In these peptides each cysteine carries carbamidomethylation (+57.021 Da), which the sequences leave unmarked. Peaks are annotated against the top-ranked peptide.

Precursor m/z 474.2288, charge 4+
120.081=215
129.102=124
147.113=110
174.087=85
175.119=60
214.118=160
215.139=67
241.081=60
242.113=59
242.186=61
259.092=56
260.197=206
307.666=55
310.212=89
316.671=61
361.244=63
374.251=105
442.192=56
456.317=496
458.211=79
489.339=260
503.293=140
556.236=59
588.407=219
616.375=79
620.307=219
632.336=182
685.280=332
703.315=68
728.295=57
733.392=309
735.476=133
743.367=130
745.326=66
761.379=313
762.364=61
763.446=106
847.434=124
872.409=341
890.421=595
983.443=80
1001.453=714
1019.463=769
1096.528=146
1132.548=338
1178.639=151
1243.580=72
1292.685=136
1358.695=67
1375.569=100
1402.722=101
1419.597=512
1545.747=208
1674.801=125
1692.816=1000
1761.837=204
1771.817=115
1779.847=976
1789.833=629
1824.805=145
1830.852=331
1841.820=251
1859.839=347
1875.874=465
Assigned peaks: {"1692.82": "y(13)", "1779.85": "y(14)", "1019.46": "y(8)", "1001.45": "y(8)-H2O", "890.42": "y(7)", "872.41": "y(7)-H2O", "1132.55": "y(9)", "761.38": "y(6)", "120.08": "immonium F", "1545.75": "y(12)", "1761.84": "y(14)-H2O", "632.34": "y(5)", "503.29": "y(4)", "743.37": "y(6)-H2O", "1674.80": "y(13)-H2O", "374.25": "y(3)", "174.09": "a(2)", "1243.58": "y(10)-NH3", "745.33": "b(6)-NH3", "316.67": "y(5)^2", "175.12": "y(1)", "241.08": "EE-H2O internal", "259.09": "EE internal", "307.67": "y(5)-H2O^2"}
Hits: {"NSFREQLEEEEEAKR": "very high"}
PTMs: none | Formula: C78H124N24O31 | Calculated monoisotopic mass: 1892.8864 Da | Mass error: -0.2 ppm | Matched intensity: 49% | Cleavages seen: 11 of 14 | Species: Mus musculus | Order not fixed by the main ion series: R4-Q6, A13-K14

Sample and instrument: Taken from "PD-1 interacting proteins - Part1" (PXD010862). The sample analysed here came from Mus musculus. The study identifies proteins interacting with the coinhibitory receptor PD-1 in primary mouse CD4+ effector T cells by affinity purification of endogenously Twin-Strep-tagged PD-1 followed by mass spectrometry. Cells from PD-1-OST knock-in mice and from wild-type control mice were left unstimulated or treated with pervanadate for 2, 5 or 15 min, in three independent biological replicates. Sample conditions: material: CD4+ effector T cells; extract: Strep-Tactin affinity purification of PD-1 complexes. Enzyme: trypsin. The spectra were recorded on Orbitrap Fusion Lumos. Peaks come from MaxQuant's processed lists, in which most multiply charged fragments are given as 1+.